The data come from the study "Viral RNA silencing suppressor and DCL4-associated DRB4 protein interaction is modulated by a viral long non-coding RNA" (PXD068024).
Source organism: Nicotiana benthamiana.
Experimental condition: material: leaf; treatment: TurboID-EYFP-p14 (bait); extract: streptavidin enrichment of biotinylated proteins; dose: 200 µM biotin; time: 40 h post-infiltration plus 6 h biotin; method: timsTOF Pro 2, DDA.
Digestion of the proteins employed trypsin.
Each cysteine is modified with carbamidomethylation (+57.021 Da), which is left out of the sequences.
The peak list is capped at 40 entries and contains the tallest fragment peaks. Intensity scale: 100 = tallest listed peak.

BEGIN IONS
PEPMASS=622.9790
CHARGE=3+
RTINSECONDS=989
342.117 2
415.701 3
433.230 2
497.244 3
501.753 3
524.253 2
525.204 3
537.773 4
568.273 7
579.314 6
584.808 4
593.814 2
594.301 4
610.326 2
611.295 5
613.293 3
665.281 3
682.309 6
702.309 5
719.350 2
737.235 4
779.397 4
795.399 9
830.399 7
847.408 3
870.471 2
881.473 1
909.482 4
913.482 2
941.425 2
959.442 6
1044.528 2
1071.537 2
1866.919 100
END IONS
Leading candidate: DSLRDDKELINTYER, probable
PTMs: none
Molecular formula: C78H127N23O30
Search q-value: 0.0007
Observed mass: 1865.915 Da
Annotated peaks: {"1866.919": "parent+", "795.399": "y6+", "830.399": "b7+", "568.273": "y4+", "682.309": "y5+", "959.442": "b8+", "702.309": "b6+", "665.281": "y5-NH3+", "415.701": "b7++", "941.425": "b8-H2O+"}